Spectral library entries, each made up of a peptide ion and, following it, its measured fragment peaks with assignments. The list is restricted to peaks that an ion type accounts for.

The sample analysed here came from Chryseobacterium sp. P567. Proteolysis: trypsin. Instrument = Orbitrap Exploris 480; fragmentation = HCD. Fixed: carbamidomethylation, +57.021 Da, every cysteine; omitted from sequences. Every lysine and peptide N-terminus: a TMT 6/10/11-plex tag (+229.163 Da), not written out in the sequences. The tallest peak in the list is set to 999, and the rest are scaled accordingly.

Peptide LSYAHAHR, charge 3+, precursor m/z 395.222
[664.386, 133] <b4>
[636.394, 76] <a4>
[593.351, 148] <b3>
[591.311, 67] <y5>
[565.355, 70] <a3>
[520.273, 230] <y4>
[430.286, 184] <b2>
[383.215, 346] <y3>
[312.177, 119] <y2>
[260.640, 179] <y4^2+>
[230.170, 322] <whole tag>
[175.119, 363] <y1>
[136.076, 999] <Y immonium>
[110.071, 754] <H immonium>
How sure: 0.99